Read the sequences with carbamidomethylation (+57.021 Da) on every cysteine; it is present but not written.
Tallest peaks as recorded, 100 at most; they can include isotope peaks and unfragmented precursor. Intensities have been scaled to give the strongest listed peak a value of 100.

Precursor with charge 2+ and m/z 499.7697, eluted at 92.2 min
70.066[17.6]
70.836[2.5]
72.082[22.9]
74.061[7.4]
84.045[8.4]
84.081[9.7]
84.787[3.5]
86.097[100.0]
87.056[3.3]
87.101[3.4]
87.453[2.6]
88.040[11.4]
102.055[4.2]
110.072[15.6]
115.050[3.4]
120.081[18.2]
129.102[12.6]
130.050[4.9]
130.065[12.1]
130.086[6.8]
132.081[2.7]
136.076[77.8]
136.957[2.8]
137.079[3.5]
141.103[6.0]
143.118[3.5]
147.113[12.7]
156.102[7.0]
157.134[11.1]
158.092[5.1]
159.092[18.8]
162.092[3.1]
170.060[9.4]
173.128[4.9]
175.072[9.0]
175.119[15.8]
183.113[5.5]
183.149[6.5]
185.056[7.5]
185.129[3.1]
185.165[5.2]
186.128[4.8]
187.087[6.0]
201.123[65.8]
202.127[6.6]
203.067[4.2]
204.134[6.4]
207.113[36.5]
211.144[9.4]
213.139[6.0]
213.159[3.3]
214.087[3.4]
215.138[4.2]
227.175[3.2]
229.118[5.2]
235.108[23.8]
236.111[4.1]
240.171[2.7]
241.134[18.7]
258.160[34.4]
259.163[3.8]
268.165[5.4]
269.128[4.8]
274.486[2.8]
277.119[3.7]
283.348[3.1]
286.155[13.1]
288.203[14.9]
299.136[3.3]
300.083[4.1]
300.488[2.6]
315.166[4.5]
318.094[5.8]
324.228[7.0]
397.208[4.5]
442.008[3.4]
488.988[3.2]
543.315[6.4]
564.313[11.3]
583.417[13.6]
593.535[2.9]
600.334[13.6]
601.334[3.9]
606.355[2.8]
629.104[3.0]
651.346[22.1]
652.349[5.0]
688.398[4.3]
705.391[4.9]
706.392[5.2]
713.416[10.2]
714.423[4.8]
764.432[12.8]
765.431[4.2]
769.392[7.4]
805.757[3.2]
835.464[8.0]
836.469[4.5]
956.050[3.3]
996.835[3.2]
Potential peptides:
* YALSFELR - 0.99
Cleavages seen: 6 of 7
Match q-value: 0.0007
Source protein: Phospholipid-transporting ATPase (atp8a2, A0A8C4EJH2)
Species: Dicentrarchus labrax
Observed mass: 997.525 Da
Fragment assignments: [(84.045, "immonium E-H2O"), (86.097, "immonium L/I"), (87.101, "immonium L/I isotope"), (102.055, "immonium E"), (120.081, "immonium F"), (136.076, "immonium Y"), (137.079, "immonium Y isotope"), (158.092, "y1-NH3"), (175.119, "y1"), (207.113, "a2"), (235.108, "b2"), (236.111, "b2 isotope"), (288.203, "y2"), (564.313, "y4"), (651.346, "y5"), (652.349, "y5 isotope"), (764.432, "y6"), (765.431, "y6 isotope"), (835.464, "y7"), (836.469, "y7 isotope")]

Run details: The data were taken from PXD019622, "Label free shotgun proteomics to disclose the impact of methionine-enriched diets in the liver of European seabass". The biological source of the sample is Dicentrarchus labrax. Conditions of this sample: material: liver; time: 85 days of feeding. Digestion: trypsin. Acquisition was done on Q Exactive.